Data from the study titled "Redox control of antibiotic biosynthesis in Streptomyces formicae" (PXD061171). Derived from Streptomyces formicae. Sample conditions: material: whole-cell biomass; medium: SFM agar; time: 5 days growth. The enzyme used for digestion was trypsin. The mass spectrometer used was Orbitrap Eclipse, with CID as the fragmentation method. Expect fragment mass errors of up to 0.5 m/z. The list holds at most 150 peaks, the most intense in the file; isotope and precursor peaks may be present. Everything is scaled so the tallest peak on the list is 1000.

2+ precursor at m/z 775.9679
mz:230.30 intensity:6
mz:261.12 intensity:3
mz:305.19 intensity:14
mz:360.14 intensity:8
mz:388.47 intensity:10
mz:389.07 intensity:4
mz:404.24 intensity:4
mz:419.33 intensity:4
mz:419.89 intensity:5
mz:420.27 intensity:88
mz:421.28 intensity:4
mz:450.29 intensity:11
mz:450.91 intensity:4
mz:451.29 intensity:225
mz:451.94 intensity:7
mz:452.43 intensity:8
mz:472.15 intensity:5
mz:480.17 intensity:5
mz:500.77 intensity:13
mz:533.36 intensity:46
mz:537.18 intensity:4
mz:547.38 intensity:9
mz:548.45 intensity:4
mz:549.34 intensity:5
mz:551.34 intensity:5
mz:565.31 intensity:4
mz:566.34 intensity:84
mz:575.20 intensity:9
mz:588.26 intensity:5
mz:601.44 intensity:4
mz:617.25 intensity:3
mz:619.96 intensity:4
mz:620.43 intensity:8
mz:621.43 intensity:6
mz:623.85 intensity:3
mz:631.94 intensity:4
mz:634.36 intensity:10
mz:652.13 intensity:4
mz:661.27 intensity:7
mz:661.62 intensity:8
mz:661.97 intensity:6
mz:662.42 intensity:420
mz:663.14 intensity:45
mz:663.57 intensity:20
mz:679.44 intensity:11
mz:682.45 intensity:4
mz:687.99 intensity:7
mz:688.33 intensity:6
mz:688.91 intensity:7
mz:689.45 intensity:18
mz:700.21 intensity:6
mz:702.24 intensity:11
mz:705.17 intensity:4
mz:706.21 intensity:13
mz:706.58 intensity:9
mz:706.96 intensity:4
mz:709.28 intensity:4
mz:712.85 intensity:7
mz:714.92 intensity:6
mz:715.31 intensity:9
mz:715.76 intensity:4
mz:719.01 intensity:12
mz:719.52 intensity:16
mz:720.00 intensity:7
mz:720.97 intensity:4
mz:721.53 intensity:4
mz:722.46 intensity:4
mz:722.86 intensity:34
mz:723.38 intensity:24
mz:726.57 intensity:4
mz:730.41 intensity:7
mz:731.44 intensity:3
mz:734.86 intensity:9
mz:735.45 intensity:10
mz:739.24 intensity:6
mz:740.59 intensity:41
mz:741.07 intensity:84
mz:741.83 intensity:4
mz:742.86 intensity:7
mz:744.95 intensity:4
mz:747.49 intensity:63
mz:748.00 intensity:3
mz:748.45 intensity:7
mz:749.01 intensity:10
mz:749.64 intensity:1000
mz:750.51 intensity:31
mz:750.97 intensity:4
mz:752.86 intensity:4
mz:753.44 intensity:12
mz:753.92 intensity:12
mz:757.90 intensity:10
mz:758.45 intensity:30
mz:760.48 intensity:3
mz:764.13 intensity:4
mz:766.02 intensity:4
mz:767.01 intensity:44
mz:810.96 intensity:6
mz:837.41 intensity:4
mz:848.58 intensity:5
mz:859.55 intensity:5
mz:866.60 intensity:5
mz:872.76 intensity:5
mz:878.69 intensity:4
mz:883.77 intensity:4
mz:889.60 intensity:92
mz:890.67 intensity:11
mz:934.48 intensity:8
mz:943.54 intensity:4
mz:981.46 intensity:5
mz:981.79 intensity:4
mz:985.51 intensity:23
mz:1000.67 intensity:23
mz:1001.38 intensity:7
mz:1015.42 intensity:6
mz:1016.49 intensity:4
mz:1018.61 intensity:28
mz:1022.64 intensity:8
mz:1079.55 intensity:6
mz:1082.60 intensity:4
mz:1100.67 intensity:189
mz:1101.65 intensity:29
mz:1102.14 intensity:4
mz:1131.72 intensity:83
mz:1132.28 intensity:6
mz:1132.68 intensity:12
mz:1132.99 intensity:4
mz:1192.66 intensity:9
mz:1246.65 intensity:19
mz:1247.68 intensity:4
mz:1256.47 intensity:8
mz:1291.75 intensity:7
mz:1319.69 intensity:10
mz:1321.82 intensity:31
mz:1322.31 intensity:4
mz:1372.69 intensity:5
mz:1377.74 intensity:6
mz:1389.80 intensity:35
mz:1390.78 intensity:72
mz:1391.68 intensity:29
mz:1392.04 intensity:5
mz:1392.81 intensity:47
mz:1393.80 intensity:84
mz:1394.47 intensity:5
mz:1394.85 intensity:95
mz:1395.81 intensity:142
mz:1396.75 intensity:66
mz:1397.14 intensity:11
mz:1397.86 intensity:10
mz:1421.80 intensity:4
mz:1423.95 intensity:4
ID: [+304.2071]-DLEIPLDK[+304.2071]
How sure: firm
Modifications: a TMTpro tag on the N-terminus and a TMTpro tag on K8
Chemical formula: C58[13C]14H121N11[15N]4O21
Monoisotopic mass: 1549.9213 Da
Mass error: -0.0 ppm
Matched intensity: 36%
Backbone bonds with an ion: 5 of 7
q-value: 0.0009
Taxon: Streptomyces formicae
Residues whose order the peaks leave open: I4-L6
Annotation:
- 451.29: y1
- 566.34: y2
- 889.60: y5
- 1018.61: y6
- 1131.72: y7
- 420.27: b1
- 533.36: b2
- 662.42: b3
- 985.51: b6
- 1100.67: b7
- 758.45: y4-H2O
- 1000.67: y6-H2O
- 747.49: a4
- 767.01: prec-H2O^2+
- 421.28: b1 13C
- 890.67: y5 13C
- 1101.65: b7 13C